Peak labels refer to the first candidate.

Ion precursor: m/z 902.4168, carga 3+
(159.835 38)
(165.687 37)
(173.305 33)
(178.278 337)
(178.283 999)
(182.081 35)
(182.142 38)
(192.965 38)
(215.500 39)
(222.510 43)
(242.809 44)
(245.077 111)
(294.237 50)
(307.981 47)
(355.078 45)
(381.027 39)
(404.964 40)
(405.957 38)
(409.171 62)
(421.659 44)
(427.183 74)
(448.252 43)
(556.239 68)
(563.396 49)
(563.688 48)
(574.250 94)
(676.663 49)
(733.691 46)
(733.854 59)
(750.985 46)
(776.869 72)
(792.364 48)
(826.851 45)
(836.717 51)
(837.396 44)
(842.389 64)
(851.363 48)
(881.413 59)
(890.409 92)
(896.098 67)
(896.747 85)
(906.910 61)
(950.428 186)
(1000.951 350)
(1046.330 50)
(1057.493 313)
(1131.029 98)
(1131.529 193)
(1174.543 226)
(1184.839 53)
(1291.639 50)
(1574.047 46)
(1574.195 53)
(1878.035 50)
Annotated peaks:
1291.64	y12
776.87	y15++
842.39	y16++
906.91	y17++
950.43	y18++
1000.95	y19++
1057.49	y20++
1131.03	y21++
1174.54	y22++
245.08	b2
427.18	b4-H2O
574.25	b5-H2O
896.75	prec-NH3+++
1131.53	y21++ iso1
Candidate: EDLSFLTSEMSSSTSGEEKLEEAAK (90%)
Modifications: none | Formula: C112H181N27O48S | Cleavages seen: 10 of 24 | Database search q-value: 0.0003 | Protein: Chromosome partition protein Smc (smc, P51834) | Position in protein: 852-876 | Species: Bacillus subtilis | Neutral mass: 2704.229 Da

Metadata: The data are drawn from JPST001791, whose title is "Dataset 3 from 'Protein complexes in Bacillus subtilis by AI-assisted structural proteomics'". Material from Bacillus subtilis subsp. subtilis str. 168 was analysed. The proteins had been digested by trypsin. Run on Orbitrap Fusion Lumos.